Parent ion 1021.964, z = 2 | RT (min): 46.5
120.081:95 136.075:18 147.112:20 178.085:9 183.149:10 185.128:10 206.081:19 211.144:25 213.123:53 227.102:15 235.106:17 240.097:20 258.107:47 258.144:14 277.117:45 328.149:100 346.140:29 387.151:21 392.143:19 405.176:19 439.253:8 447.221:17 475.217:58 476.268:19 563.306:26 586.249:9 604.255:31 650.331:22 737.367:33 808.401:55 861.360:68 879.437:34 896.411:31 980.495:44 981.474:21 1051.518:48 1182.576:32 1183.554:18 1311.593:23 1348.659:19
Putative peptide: [Acetyl]-ALDFENEMATAASSSSLEK
Match confidence: 99%
Close rivals: n/a
Neutral mass: 2041.913 Da
Assignments:
120.081 95 Imm-F
136.075 18 unassigned
147.112 20 y1+
178.085 9 unassigned
183.149 10 unassigned
185.128 10 unassigned
206.081 19 unassigned
211.144 25 unassigned
213.123 53 unassigned
227.102 15 unassigned
235.106 17 unassigned
240.097 20 unassigned
258.107 47 unassigned
258.144 14 y2-H2O+
277.117 45 int FE
328.149 100 unassigned
346.140 29 unassigned
387.151 21 unassigned
392.143 19 int DFE
405.176 19 unassigned
439.253 8 unassigned
447.221 17 unassigned
475.217 58 unassigned
476.268 19 y4+
563.306 26 y5+
586.249 9 unassigned
604.255 31 unassigned
650.331 22 y6+
737.367 33 y7+
808.401 55 y8+
861.360 68 b7+
879.437 34 y9+
896.411 31 unassigned
980.495 44 y10+
981.474 21 unassigned
1051.518 48 y11+
1182.576 32 y12+
1183.554 18 unassigned
1311.593 23 y13+
1348.659 19 unassigned

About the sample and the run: The analysed material came from Homo sapiens. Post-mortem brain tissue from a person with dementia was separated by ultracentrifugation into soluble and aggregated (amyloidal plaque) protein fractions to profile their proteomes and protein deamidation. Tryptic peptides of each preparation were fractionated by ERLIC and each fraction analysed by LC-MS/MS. Sample conditions: run type: fraction series; material: post-mortem brain tissue; clinical group: dementia; fraction: ERLIC fraction 13. The peptide ions were fragmented by HCD.